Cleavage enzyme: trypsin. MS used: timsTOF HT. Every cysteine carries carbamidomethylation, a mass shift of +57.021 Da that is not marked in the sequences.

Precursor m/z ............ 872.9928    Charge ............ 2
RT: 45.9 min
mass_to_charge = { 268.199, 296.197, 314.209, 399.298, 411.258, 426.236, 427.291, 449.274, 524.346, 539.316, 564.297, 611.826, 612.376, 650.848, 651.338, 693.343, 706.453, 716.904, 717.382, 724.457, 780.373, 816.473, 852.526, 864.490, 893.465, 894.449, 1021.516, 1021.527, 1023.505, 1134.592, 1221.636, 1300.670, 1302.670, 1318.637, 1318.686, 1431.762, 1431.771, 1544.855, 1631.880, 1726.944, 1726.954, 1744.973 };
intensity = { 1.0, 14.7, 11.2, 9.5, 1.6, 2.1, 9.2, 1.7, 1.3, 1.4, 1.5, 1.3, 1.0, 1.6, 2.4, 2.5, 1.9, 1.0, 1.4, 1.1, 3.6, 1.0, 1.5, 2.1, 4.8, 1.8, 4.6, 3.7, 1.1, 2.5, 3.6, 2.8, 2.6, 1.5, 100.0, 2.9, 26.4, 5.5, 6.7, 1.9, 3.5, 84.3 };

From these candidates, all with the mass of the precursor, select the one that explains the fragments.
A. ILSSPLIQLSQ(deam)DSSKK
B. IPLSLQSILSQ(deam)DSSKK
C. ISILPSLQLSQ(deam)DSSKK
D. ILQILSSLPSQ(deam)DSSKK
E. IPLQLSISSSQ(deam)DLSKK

Final answer: C, ISILPSLQLSQ(deam)DSSKK. Match counts for b and y ions: 12 for A, 10 for B, 17 for C, 5 for D and 3 for E.

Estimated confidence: very strong, 99%
Peak identities:
449.274	y4
564.297	y5
693.343	y6
780.373	y7
893.465	y8
1021.516	y9
1134.592	y10
1221.636	y11
1318.686	y12
1431.771	y13
1544.855	y14
1631.880	y15
314.209	b3
427.291	b4
524.346	b5
724.457	b7
852.526	b8
1300.670	y12-H2O
650.848	y12-H2O^2
651.338	y12-NH3^2
296.197	b3-H2O
706.453	b7-H2O
399.298	a4
1744.973	precursor
411.258	internal-SILP
426.236	internal-PSLQ
539.316	internal-PSLQL